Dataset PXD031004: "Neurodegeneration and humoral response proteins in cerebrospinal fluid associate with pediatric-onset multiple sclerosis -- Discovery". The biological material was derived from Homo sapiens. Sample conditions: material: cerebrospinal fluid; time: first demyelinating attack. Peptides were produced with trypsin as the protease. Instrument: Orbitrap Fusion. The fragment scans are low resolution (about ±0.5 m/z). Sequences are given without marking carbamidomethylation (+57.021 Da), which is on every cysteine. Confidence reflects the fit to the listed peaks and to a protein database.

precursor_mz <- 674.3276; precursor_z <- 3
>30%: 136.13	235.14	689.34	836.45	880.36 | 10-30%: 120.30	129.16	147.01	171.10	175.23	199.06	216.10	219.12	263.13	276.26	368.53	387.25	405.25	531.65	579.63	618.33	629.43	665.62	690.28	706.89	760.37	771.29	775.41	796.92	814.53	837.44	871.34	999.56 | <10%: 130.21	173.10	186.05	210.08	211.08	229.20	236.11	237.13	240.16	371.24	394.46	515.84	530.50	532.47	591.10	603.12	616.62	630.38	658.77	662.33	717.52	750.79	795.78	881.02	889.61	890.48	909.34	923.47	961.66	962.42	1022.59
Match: VYMSQKGDLYFANVEEK
Estimated probability: 0.99
Next best: -
Mods: none | Molecular formula: C91H137N21O29S | Mass error: -0.1 ppm | Matched intensity: 55% | Bonds covered: 12 of 16 | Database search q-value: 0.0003 | Protein match: Neural cell adhesion molecule L1-like protein (CHL1, O00533) | Organism: Homo sapiens | Neutral mass: 2019.961 Da
Explained peaks: 147.01 -> y1, 276.26 -> y2, 405.25 -> y3, 618.33 -> y5, 689.34 -> y6, 836.45 -> y7, 999.56 -> y8, 706.89 -> y12 2+, 814.53 -> y14 2+, 880.36 -> y15 2+, 961.66 -> y16 2+, 263.13 -> b2, 909.34 -> b8, 1022.59 -> b9, 129.16 -> y1-H2O, 387.25 -> y3-H2O, 235.14 -> a2, 136.13 -> imm Y, 690.28 -> y6 isotope, 837.44 -> y7 isotope